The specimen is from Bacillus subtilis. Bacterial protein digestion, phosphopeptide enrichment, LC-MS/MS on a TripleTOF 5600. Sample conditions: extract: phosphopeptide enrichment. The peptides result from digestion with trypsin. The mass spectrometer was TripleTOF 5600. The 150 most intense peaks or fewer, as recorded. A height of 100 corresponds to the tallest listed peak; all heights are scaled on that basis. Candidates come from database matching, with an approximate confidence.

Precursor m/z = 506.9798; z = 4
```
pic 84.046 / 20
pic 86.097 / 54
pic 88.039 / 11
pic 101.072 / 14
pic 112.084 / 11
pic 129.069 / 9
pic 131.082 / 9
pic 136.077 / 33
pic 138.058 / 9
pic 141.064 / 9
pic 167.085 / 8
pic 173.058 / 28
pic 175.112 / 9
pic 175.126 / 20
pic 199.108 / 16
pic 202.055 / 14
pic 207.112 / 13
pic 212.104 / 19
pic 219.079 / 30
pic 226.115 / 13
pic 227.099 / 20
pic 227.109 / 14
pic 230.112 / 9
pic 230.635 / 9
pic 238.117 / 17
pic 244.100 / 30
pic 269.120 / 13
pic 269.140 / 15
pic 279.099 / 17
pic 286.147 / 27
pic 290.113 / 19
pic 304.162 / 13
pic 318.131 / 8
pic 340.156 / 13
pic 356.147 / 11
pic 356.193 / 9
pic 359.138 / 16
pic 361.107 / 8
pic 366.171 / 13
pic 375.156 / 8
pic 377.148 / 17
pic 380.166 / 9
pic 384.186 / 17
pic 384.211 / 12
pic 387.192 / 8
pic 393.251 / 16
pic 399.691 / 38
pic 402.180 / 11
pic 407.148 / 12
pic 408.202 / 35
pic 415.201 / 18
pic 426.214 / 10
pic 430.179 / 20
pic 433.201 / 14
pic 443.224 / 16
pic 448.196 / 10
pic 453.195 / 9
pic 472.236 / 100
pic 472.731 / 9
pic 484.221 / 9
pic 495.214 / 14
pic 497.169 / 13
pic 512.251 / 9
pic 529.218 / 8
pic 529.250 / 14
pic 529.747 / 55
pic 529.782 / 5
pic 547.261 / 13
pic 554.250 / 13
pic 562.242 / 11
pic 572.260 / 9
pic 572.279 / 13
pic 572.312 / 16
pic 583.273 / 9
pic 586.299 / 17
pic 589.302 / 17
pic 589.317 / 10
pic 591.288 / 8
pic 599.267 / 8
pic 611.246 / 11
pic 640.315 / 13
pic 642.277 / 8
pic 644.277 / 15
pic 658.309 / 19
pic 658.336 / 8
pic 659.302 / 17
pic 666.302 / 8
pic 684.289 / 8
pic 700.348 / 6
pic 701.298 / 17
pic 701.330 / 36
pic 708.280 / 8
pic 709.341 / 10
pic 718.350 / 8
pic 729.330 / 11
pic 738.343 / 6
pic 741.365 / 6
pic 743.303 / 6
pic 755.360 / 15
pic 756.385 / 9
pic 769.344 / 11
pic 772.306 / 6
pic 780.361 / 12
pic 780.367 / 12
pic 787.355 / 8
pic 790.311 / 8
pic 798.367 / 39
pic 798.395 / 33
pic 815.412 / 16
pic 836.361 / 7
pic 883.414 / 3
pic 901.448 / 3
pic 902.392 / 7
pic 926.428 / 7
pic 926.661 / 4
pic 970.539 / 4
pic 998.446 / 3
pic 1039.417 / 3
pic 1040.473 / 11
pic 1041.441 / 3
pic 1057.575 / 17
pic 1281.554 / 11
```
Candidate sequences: {"GTAM[+15.9949]AYDQIDGAPEERER": 0.99}
Mods: oxidation on M4; Formula: C82H129N25O33S; Bond coverage: 11 of 17; Taxon: Bacillus subtilis; Observed mass: 2023.890 Da; Stretches of unproven order: G1-A3, A5-Y6, D7-Q8, G11-A12, E17-R18
Labelled peaks: 84.046 -> E-H2O immonium | 86.097 -> L/I immonium | 88.039 -> D immonium | 101.072 -> Q immonium | 131.082 -> a(2) | 136.077 -> Y immonium | 141.064 -> b(2)-H2O | 212.104 -> b(3)-H2O | 230.112 -> b(3) | 230.635 -> y(3)^2 | 286.147 -> y(2)-H2O | 304.162 -> y(2) | 356.147 -> internal PEE | 359.138 -> b(4)-H2O | 377.148 -> b(4) | 384.186 -> b(5)-CH4SO | 399.691 -> y(6)-NH3^2 | 408.202 -> y(6)^2 | 430.179 -> b(5)-H2O | 472.236 -> y(8)^2 | 497.169 -> internal M[+15.9949]AYD | 529.747 -> y(9)^2 | 572.279 -> y(4)-NH3 | 586.299 -> y(10)^2 | 589.302 -> y(4) | 599.267 -> y(15)^3 | 611.246 -> b(6) | 700.348 -> y(5)-H2O | 701.330 -> y(5)-NH3 | 718.350 -> y(5) | 780.361 -> y(13)-H2O^2 | 798.367 -> y(6)-NH3 | 815.412 -> y(6) | 926.428 -> y(8)-NH3 | 1040.473 -> y(9)-H2O | 1041.441 -> y(9)-NH3